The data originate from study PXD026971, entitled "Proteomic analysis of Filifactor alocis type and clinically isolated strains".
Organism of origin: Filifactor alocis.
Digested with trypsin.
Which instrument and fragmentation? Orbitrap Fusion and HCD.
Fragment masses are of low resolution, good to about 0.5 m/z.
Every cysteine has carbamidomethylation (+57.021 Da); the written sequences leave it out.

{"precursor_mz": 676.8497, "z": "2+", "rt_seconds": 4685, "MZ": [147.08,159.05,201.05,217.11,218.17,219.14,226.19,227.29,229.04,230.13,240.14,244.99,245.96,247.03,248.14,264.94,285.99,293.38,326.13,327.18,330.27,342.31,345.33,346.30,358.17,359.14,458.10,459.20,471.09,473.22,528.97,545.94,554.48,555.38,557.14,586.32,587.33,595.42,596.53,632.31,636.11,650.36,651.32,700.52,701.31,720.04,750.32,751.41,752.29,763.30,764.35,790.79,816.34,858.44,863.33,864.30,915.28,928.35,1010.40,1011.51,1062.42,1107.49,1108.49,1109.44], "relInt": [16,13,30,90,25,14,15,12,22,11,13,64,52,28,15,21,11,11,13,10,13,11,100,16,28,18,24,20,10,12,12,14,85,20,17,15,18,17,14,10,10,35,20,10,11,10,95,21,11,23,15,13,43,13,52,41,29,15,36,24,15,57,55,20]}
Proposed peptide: MNPFIYEIPTK, probability 99%
Molecular formula: C64H97N13O17S
Calculated mass: 1351.6846 Da
Error: +0.2 ppm
Backbone bonds with an ion: 7 of 10
From protein: Alcohol dehydrogenase, iron-dependent (HMPREF0389_01593, D6GU03)
Location: 1-11
Species: Filifactor alocis
Measured neutral mass: 1351.685 Da
Annotation:
147.08 y1
229.04 b2-NH3
458.10 y4
554.48 y9++
587.33 y5
750.32 y6
751.41 y6 13C
863.33 y7
1010.40 y8
1011.51 y8 13C
1107.49 y9